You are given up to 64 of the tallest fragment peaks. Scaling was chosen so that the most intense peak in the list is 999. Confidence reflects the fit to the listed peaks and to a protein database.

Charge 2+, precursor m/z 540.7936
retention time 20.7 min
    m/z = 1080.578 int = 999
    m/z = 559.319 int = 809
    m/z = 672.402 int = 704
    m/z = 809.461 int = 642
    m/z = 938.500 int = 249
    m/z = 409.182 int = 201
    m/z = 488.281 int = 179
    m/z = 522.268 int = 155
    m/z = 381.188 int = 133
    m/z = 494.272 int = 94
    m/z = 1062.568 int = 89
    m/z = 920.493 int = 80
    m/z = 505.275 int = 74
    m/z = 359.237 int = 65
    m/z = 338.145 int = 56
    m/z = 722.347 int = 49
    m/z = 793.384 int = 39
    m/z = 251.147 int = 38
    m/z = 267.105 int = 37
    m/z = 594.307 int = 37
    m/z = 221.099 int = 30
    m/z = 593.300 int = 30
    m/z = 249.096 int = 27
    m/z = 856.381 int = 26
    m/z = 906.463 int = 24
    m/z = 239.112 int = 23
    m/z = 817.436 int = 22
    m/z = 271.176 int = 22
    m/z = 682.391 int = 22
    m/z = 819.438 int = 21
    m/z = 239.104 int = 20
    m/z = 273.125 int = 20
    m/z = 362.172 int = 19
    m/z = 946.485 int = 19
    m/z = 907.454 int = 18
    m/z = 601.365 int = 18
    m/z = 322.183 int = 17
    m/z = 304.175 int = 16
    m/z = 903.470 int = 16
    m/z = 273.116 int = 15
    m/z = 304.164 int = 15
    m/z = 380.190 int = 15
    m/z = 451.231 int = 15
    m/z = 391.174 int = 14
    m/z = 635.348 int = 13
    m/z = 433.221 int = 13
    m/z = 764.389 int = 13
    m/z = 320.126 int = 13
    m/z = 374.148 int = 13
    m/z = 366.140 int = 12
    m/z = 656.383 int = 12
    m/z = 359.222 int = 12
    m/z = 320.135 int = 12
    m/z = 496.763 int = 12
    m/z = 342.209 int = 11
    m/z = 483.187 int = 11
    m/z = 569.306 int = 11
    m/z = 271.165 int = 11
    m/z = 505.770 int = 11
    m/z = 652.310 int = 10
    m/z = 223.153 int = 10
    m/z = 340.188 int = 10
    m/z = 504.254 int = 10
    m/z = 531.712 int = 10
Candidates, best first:
1. AAEHLAEAIR - 99%
PTMs: none
Formula: C46H77N15O15
Error: +0.3 ppm
Share of listed intensity explained: 86%
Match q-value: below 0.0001
Source protein: Carboxypeptidase S (CCNA_00773, A0A0H3C6J6)
Protein positions: 53-62
Organism: Caulobacter vibrioides
Residues whose order the peaks leave open: none
Fragment ions: y3 (359.237), y4 (488.281), y5 (559.319), y6 (672.402), y7 (809.461), y8 (938.500), y9^2 (505.275), b4 (409.182), b5 (522.268), b6 (593.300), b7 (722.347), b8 (793.384), b9 (906.463), y2-17 (271.176), y3-17 (342.209), y8-18 (920.493), y9-17^2 (496.763), b4-18 (391.174), b5-18 (504.254), a4 (381.188), a5 (494.272), precursor (1080.578), int. AEH-18 (320.135), int. AEH (338.145), int. EHL (380.190), int. AEHL (451.231)

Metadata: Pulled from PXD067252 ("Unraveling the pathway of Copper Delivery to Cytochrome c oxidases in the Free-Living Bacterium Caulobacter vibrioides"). The sample under study is from Caulobacter vibrioides NA1000. Conditions of this sample: strain: NA1000; material: whole cells. The sample was digested using trypsin. The mass spectrometer was timsTOF Pro.